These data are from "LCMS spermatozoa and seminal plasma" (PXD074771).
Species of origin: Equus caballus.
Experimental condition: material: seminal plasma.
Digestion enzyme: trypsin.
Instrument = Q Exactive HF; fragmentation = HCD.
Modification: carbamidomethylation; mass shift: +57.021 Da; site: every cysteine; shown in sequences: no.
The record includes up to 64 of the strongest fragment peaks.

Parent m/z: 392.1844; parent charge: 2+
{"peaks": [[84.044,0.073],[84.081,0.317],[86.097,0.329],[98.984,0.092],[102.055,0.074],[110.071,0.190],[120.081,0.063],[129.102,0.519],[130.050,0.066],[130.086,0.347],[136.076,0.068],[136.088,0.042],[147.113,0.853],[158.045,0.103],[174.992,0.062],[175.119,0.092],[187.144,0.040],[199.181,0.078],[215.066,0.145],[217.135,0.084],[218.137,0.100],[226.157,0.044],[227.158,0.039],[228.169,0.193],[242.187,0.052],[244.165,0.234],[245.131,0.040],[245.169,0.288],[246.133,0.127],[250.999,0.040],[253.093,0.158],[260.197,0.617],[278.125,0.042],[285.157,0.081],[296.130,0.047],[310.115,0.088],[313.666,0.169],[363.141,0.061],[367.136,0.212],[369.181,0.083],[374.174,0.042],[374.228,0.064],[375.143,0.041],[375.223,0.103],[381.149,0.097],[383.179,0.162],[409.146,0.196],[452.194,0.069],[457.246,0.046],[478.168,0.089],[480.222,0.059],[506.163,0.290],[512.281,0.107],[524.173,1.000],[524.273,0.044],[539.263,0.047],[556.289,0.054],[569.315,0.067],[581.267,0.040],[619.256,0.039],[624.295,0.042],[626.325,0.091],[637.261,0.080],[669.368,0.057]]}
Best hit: (+27.99)-EGGHDIK
How sure: 90%
Close rivals: nothing close
Modifications: formylation on the N-terminus | Intensity explained: 70% | Backbone bonds with an ion: 6 of 6 | Observed mass: 782.354 Da
Fragment assignments: 84.044 (imm(E-H2O)); 84.081 (imm(K-NH3)); 86.097 (imm(L/I)); 102.055 (imm(E)); 110.071 (imm(H)); 129.102 (y1-H2O); 130.050 (a1); 130.086 (y1-NH3); 147.113 (y1); 158.045 (b1); 215.066 (b2); 242.187 (y2-H2O); 253.093 (internal HD); 260.197 (y2); 285.157 (y5²⁺); 310.115 (internal GHD); 313.666 (y6²⁺); 367.136 (internal GGHD); 375.223 (y3); 381.149 (a4); 383.179 (p-H2O²⁺); 409.146 (b4); 506.163 (b5-H2O); 512.281 (y4); 524.173 (b5); 626.325 (y6); 637.261 (b6)